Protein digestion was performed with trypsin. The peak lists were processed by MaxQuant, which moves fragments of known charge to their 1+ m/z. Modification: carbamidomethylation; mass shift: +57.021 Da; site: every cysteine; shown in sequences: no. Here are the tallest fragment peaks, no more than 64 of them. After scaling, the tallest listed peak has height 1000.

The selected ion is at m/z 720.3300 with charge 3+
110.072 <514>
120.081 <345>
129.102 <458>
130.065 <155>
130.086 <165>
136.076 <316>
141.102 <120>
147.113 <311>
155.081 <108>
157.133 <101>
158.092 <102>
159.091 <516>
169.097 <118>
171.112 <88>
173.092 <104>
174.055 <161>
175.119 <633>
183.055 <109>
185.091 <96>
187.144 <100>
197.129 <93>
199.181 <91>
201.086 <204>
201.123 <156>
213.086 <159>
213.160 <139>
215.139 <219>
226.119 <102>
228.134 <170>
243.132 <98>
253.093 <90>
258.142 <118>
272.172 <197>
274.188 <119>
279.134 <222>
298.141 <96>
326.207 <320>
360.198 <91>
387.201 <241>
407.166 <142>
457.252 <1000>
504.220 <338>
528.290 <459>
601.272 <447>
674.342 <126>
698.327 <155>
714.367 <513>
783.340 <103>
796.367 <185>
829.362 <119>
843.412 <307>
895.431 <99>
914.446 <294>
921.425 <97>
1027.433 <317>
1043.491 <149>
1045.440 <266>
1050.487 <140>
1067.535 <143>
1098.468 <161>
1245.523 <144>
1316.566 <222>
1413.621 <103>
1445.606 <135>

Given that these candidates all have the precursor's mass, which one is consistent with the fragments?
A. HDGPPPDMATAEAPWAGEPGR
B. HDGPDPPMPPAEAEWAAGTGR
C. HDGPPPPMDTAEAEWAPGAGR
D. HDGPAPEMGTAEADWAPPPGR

C, that is, HDGPPPPMDTAEAEWAPGAGR.

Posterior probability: 0.90
Peak labels: 175.119: y1, 360.198: y4, 457.252: y5, 528.290: y6, 714.367: y7, 843.412: y8, 914.446: y9, 1043.491: y10, 253.093: b2, 407.166: b4, 504.220: b5, 601.272: b6, 698.327: b7, 829.362: b8, 1045.440: b10, 1245.523: b12, 1316.566: b13, 1445.606: b14, 158.092: y1-17, 1027.433: b10-18, 1098.468: b11-18, 141.102: int(AP-28), 155.081: int(GP), 169.097: int(AP), 173.092: int(TA), 201.086: int(AE), 226.119: int(APG), 110.072: imm(H), 159.091: imm(W)